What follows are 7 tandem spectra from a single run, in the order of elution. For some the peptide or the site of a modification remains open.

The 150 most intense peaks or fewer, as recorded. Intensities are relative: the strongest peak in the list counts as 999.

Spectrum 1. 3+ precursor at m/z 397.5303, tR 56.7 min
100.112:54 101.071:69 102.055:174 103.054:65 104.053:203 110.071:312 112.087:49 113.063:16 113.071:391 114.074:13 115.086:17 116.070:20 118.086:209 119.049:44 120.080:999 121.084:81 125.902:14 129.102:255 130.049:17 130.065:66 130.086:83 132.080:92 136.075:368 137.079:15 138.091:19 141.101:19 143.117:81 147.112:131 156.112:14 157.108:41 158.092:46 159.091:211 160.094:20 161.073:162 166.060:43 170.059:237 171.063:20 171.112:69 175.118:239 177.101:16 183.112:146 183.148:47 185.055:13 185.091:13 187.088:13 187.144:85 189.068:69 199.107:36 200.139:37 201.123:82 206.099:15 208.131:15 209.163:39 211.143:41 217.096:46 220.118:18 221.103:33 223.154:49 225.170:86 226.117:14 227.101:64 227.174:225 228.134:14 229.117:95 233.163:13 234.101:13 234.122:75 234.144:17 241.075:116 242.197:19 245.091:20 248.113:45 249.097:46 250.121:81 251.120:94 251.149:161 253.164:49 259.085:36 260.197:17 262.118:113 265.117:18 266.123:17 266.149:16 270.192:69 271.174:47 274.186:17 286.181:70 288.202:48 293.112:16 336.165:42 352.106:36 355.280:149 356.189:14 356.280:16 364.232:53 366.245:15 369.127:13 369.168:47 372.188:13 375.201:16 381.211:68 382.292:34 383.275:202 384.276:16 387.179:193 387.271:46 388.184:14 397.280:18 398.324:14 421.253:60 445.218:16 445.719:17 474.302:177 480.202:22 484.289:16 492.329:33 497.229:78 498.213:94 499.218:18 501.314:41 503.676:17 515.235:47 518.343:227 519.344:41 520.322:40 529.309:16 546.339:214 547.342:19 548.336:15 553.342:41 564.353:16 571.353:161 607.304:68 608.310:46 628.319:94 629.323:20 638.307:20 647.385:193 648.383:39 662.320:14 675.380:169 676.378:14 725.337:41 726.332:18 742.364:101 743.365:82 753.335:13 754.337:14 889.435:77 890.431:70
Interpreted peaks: 101.071 [Imm-Q]; 104.053 [Imm-M]; 110.071 [Imm-H]; 120.080 [Imm-F]; 121.084 [Imm-F 13C]; 129.102 [y1-18]; 130.086 [y1-17]; 143.117 [a2]; 147.112 [y1]; 171.112 [b2]; 250.121 [y2]; 356.189 [int(NIQ)]; 369.168 [y3-18]; 375.201 [int(FNI)]; 387.179 [y3]; 388.184 [y3 13C]; 445.218 [y7^2+]; 445.719 [y7^2+ 13C]; 497.229 [y4-18]; 498.213 [y4-17]; 499.218 [y4-17 13C]; 515.235 [y4]; 628.319 [y5]; 629.323 [y5 13C]; 725.337 [y6-17]; 742.364 [y6]; 743.365 [y6 13C]; 889.435 [y7]; 890.431 [y7 13C]
Candidate: LGMFNIQHCK, 0.99

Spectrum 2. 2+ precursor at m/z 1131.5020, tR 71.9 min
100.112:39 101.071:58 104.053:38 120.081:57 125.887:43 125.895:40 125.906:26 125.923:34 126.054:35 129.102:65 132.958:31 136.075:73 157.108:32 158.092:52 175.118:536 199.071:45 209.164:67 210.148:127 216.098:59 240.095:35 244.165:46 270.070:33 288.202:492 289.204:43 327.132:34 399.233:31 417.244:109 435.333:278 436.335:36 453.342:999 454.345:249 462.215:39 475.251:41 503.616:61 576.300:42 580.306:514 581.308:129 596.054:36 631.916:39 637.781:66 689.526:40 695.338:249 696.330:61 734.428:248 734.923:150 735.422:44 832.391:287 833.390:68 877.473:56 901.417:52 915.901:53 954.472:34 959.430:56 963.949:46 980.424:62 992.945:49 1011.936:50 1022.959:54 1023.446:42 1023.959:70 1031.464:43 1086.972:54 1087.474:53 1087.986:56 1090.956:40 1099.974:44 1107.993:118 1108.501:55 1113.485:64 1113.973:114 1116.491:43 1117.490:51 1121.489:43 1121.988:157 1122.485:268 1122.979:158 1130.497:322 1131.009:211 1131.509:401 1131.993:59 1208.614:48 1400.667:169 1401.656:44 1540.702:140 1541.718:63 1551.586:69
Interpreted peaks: 101.071 [Imm-Q]; 104.053 [Imm-M]; 136.075 [Imm-Y]; 157.108 [y1-18]; 158.092 [y1-17]; 175.118 [y1]; 288.202 [y2]; 289.204 [y2 13C]; 399.233 [y3-18]; 417.244 [y3]; 580.306 [y4]; 581.308 [y4 13C]; 695.338 [y5]; 832.391 [y6]; 833.390 [y6 13C]; 1031.464 [y8-17]; 1131.509 [parent^2+]
Candidate: GLMCANSQQSPPLCHDYELR, 0.90

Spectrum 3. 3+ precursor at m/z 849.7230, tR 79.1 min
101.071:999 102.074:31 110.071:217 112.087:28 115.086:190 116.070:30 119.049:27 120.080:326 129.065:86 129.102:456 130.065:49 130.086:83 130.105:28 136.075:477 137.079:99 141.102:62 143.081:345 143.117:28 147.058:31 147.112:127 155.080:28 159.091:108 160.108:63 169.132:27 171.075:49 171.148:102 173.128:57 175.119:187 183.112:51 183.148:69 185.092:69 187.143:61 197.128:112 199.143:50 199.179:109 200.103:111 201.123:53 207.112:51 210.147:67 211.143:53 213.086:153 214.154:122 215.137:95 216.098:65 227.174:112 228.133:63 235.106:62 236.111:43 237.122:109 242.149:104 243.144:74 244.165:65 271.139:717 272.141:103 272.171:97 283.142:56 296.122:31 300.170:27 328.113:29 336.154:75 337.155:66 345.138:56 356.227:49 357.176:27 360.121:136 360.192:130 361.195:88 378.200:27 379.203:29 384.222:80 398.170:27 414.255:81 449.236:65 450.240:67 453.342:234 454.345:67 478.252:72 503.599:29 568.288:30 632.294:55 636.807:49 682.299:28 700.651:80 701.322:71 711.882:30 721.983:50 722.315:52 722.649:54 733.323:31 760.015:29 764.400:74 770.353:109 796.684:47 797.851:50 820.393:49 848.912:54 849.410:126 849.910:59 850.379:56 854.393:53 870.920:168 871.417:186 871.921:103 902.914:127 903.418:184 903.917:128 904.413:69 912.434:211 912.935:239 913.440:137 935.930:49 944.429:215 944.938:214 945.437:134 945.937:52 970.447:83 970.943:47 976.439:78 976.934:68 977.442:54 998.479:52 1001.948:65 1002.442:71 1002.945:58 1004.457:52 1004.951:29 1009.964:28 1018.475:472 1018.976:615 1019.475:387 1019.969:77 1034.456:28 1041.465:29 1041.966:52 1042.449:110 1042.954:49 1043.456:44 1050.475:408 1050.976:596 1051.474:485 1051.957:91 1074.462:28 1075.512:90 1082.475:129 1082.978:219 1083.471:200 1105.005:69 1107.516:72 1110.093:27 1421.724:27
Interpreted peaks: 101.071 [Imm-Q]; 102.074 [Imm-Q 13C]; 112.087 [Imm-R-17]; 115.086 [a2]; 143.081 [b2]; 175.119 [y1]; 243.144 [a3]; 271.139 [b3]; 272.141 [b3 13C]; 356.227 [a4]; 384.222 [b4]; 414.255 [y3-64]; 478.252 [y3]; 632.294 [y5-64]; 733.323 [y12^2+]; 797.851 [y13^2+]; 854.393 [y14^2+]; 870.920 [y15-64^2+]; 871.417 [y15-64^2+ 13C]; 871.921 [y15-64^2+ 13C2]; 902.914 [y15^2+]; 903.418 [y15^2+ 13C]; 903.917 [y15^2+ 13C2]; 904.413 [y15^2+ 13C3]; 944.429 [y16-64^2+]; 944.938 [y16-64^2+ 13C]; 945.437 [y16-64^2+ 13C2]; 945.937 [y16-64^2+ 13C3]; 976.439 [y16^2+]; 976.934 [y16^2+ 13C]; 977.442 [y16^2+ 13C2]; 1050.475 [y18-64^2+]; 1050.976 [y18-64^2+ 13C]; 1051.474 [y18-64^2+ 13C2]; 1082.475 [y18^2+]; 1082.978 [y18^2+ 13C]; 1083.471 [y18^2+ 13C2]; 1105.005 [b20-17^2+]
Candidate: AAQLPDM[Oxidation]PLEELGQQVDCDRM[Oxidation]R, 0.90

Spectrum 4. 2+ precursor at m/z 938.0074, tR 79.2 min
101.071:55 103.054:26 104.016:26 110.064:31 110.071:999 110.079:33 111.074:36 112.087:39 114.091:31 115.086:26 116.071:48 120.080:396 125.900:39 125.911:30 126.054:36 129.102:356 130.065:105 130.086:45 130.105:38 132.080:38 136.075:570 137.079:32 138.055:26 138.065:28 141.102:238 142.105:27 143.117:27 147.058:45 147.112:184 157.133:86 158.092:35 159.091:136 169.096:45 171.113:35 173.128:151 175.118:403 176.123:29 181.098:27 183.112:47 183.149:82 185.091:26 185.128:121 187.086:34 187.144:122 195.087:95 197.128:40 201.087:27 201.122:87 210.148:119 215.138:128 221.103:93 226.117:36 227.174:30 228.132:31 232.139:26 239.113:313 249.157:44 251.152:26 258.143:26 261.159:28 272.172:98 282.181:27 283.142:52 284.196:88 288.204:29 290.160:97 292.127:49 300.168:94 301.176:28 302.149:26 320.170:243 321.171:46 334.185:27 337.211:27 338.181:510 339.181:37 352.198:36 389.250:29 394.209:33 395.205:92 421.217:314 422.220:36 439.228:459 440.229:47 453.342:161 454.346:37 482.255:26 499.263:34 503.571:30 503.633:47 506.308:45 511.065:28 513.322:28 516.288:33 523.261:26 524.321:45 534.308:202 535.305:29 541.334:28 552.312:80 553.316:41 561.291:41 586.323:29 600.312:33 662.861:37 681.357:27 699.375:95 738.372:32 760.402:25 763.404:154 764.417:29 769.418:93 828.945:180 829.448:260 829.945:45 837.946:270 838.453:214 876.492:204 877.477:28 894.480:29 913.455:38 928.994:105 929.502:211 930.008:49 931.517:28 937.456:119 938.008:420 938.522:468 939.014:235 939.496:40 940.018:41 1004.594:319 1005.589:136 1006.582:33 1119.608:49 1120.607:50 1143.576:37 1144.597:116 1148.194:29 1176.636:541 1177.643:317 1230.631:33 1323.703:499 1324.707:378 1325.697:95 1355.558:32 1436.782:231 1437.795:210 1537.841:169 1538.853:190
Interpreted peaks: 110.071 [Imm-H]; 111.074 [Imm-H 13C]; 112.087 [Imm-R-17]; 120.080 [Imm-F]; 143.117 [int(VA-28)]; 158.092 [y1-17]; 171.113 [int(VA)]; 173.128 [a2]; 175.118 [y1]; 176.123 [y1 13C]; 183.112 [b2-18]; 187.144 [int(TL-28)]; 197.128 [int(TL-18)]; 201.122 [b2]; 215.138 [int(TL)]; 221.103 [int(HT-18)]; 239.113 [int(HT)]; 261.159 [int(LF)]; 288.204 [y2]; 320.170 [b3-18]; 321.171 [b3-18 13C]; 334.185 [int(LHT-18)]; 338.181 [b3]; 339.181 [b3 13C]; 352.198 [int(LHT)]; 389.250 [y3]; 421.217 [b4-18]; 422.220 [b4-18 13C]; 439.228 [b4]; 440.229 [b4 13C]; 499.263 [int(HTLF)]; 534.308 [b5-18]; 541.334 [y5-18]; 552.312 [b5]; 553.316 [b5 13C]; 681.357 [b6-18]; 699.375 [b6]; 760.402 [y14-18^2+]; 763.404 [y7]; 769.418 [y14^2+]; 828.945 [y15-18^2+]; 829.448 [y15-17^2+]; 829.945 [y15-17^2+ 13C]; 837.946 [y15^2+]; 838.453 [y15^2+ 13C]; 876.492 [y8]; 894.480 [y16^2+]; 928.994 [parent-18^2+]; 929.502 [parent-17^2+]; 930.008 [parent-17^2+ 13C]; 938.008 [parent^2+]; 1004.594 [y9]; 1005.589 [y9 13C]; 1119.608 [y10]; 1120.607 [y10 13C]; 1176.636 [y11]; 1177.643 [y11 13C]; 1323.703 [y12]; 1324.707 [y12 13C]; 1436.782 [y13]; 1437.795 [y13 13C]; 1537.841 [y14]; 1538.853 [y14 13C]
Candidate: SLHTLFGDKLCTVATLR, 0.99

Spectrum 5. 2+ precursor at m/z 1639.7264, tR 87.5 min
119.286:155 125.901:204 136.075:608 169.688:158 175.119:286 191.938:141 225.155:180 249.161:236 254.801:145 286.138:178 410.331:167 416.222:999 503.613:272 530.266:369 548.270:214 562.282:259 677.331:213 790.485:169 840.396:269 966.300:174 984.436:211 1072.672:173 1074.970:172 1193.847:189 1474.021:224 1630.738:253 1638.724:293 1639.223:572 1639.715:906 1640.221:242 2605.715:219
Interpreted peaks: 136.075 [Imm-Y]; 175.119 [y1]; 249.161 [a2]; 286.138 [int(VDA)]; 416.222 [y4]; 530.266 [y5]; 562.282 [b5]; 677.331 [y6]; 840.396 [y7]; 984.436 [y9]; 1630.738 [parent-18^2+]; 1639.715 [parent^2+]; 1640.221 [parent^2+ 13C]
Candidate: IYVDAVINHMCGNAVSAGTSSTCGSYFNPGSR, 0.60

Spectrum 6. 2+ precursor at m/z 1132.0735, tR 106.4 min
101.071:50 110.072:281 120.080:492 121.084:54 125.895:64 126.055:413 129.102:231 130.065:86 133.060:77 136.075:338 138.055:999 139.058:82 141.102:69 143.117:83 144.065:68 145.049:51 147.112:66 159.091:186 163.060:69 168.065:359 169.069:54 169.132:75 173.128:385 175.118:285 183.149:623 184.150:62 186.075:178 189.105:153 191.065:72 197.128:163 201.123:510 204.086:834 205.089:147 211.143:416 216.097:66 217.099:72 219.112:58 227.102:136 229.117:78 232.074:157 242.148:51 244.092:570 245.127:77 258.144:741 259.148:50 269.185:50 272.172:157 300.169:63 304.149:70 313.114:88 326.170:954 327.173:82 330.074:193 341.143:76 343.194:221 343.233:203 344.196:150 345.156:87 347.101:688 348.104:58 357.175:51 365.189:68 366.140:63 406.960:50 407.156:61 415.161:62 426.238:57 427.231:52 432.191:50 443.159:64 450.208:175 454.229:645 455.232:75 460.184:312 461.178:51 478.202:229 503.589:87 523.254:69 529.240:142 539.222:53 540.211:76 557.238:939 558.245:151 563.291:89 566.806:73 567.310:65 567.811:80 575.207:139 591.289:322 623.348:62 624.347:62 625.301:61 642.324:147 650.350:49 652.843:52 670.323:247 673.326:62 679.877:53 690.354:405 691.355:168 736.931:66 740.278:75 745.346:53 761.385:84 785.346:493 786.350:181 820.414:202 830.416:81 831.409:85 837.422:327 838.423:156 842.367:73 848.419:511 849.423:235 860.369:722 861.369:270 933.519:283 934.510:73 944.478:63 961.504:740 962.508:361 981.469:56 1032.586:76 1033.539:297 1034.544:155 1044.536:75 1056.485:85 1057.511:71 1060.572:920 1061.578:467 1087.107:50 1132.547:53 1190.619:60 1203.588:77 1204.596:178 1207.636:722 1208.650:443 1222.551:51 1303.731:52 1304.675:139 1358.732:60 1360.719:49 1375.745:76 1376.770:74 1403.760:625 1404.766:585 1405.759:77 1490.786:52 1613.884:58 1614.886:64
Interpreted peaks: 101.071 [Imm-Q]; 110.072 [Imm-H]; 120.080 [Imm-F]; 121.084 [Imm-F 13C]; 173.128 [a2]; 191.065 [y2]; 201.123 [b2]; 258.144 [b3]; 259.148 [b3 13C]; 304.149 [y3]; 326.170 [int(PID)]; 327.173 [int(PID) 13C]; 341.143 [int(PEN)]; 344.196 [int(VFP)]; 345.156 [int(QCI)]; 347.101 [int(DQC)]; 348.104 [int(DQC) 13C]; 357.175 [int(IDQ)]; 365.189 [int(NHI)]; 407.156 [y4]; 454.229 [int(LPEN)]; 455.232 [int(LPEN) 13C]; 460.184 [int(IDQC)]; 478.202 [int(PENH)]; 557.238 [int(PIDQC)]; 558.245 [int(PIDQC) 13C]; 591.289 [int(PENHI)]; 650.350 [int(PVPIDQ)]; 652.843 [b12^2+]; 670.323 [int(PIDQCI)]; 690.354 [int(PENHIV)]; 691.355 [int(PENHIV) 13C]; 830.416 [b8-18]; 842.367 [y8-18]; 848.419 [b8]; 849.423 [b8 13C]; 860.369 [y8]; 861.369 [y8 13C]; 944.478 [b9-17]; 961.504 [b9]; 962.508 [b9 13C]; 1056.485 [y10]; 1060.572 [b10]; 1061.578 [b10 13C]; 1190.619 [b11-17]; 1207.636 [b11]; 1208.650 [b11 13C]; 1304.675 [b12]; 1403.760 [b13]; 1404.766 [b13 13C]; 1405.759 [b13 13C2]; 1613.884 [b15]; 1614.886 [b15 13C]
Candidate: SLGLPENHIVFPVPIDQCIDG, 0.99

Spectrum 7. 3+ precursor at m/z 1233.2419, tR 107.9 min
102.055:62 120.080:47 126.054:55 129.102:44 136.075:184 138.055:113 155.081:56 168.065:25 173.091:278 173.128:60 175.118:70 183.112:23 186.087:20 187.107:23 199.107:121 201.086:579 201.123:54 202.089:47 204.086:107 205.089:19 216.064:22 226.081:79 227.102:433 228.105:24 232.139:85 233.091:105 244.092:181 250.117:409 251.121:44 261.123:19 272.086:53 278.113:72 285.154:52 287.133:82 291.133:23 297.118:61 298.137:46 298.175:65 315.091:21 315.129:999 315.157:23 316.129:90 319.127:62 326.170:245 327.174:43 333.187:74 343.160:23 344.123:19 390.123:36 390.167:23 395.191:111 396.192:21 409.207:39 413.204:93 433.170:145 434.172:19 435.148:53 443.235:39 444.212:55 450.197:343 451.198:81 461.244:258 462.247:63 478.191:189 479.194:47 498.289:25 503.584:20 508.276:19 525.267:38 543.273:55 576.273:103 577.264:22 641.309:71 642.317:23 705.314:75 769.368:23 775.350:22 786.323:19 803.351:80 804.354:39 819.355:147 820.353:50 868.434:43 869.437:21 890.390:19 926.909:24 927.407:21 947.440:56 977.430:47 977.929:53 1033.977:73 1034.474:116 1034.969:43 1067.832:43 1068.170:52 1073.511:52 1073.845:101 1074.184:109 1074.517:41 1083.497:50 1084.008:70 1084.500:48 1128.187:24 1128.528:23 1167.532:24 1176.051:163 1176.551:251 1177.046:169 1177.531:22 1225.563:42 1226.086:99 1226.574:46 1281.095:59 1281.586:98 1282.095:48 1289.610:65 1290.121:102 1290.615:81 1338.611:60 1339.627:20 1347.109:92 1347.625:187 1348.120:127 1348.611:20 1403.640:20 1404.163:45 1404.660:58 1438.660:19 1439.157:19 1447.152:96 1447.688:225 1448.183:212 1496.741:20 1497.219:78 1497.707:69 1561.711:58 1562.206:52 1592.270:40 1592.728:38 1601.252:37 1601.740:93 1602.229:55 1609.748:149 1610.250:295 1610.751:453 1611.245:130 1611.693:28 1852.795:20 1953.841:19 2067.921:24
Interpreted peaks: 102.055 [Imm-E]; 136.075 [Imm-Y]; 173.091 [a2]; 175.118 [y1]; 201.086 [b2]; 202.089 [b2 13C]; 232.139 [y2]; 285.154 [int(QVG)]; 287.133 [a3]; 297.118 [b3-18]; 315.129 [b3]; 316.129 [b3 13C]; 326.170 [int(PEV)]; 327.174 [int(PEV) 13C]; 333.187 [y3]; 343.160 [int(DQV)]; 390.167 [int(YPE)]; 413.204 [int(PEVS)]; 433.170 [int(CSLE)]; 434.172 [int(CSLE) 13C]; 443.235 [y4-18]; 450.197 [a4]; 451.198 [a4 13C]; 461.244 [y4]; 462.247 [y4 13C]; 478.191 [b4]; 479.194 [b4 13C]; 576.273 [y5]; 641.309 [int(PEVSID)]; 642.317 [int(PEVSID) 13C]; 705.314 [y6]; 786.323 [b7-17]; 803.351 [b7]; 804.354 [b7 13C]; 819.355 [y7]; 820.353 [y7 13C]; 890.390 [b8]; 1497.219 [b28^2+]
Candidate: AENYPEVSIDQVGQVLTCSLETGLTCKNEDQTGR, 0.90

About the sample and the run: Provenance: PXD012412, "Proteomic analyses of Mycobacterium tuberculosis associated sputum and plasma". The study's record names Mycobacterium tuberculosis and Homo sapiens. Sample conditions: extract: FASP tryptic digest. The proteins were cleaved with trypsin. Instrument: Q Exactive (fragmentation by HCD).